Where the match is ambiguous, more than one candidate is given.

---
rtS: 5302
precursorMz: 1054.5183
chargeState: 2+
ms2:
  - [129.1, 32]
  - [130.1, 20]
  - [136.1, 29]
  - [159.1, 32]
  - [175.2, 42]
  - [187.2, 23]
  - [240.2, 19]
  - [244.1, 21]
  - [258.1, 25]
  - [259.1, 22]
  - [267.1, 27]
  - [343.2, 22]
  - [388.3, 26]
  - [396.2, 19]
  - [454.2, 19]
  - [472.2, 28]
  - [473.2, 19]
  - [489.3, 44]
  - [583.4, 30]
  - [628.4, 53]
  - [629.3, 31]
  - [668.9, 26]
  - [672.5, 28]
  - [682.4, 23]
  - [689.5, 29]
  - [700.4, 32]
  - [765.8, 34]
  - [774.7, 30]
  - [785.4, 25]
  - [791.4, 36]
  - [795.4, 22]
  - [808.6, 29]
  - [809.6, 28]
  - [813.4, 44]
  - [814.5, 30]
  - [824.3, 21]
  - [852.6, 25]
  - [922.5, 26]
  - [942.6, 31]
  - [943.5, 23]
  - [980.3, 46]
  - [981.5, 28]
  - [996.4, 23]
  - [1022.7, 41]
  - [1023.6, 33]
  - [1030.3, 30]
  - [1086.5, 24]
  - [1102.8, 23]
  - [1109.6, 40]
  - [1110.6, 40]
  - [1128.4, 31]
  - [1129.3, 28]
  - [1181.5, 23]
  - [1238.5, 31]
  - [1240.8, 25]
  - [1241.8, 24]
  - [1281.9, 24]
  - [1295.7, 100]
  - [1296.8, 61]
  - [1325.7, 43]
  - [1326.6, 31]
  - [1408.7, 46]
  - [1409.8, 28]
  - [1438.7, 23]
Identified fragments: 388.3: y3 | 489.3: y4 | 689.5: y6 | 852.6: y7 | 1109.6: y9 | 1295.7: y10 | 1408.7: y11 | 343.2: b4 | 472.2: b5 | 700.4: b7 | 813.4: b8 | 1128.4: b10 | 129.1: y1-H2O | 258.1: y2-NH3 | 454.2: b5-H2O | 682.4: b7-H2O | 795.4: b8-H2O | 1238.5: b11-H2O | 785.4: a8 | 136.1: imm Y | 159.1: imm W | 814.5: b8 13C | 1129.3: b10 13C | 1296.8: y10 13C | 1409.8: y11 13C
Possible sequences: {"GPGMEEVIWEQYTVTLQK": "99%"}
Modified residues: none
Calculated mass: 2107.0296 Da
Precursor mass error: -3.6 ppm
Bond coverage: 10 of 17
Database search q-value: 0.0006
From protein: Tight junction protein 2 (Tjp2, A0A3B2WCN9)
Position in protein: 21-38
Species: Mus musculus
Measured neutral mass: 2107.022 Da
Order not fixed by the main ion series: G1-M4, E6-V7, T13-V14, L16-K18

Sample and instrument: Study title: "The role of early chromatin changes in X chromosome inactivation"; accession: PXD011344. In terms of species, the sample is from Mus musculus. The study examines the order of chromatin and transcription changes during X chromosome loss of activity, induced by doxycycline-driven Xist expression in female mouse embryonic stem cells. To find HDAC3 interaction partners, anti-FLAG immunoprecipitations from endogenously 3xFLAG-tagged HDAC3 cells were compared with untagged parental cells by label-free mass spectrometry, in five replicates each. Experimental condition: strain: TX1072 female embryonic stem cell line or derived clone; material: embryonic stem cell nuclear extract; extract: anti-FLAG immunoprecipitation, on-bead digest. The protein sample was treated with trypsin for digestion. Acquired on Orbitrap Fusion with HCD. The fragment scans are low resolution (about ±0.5 m/z).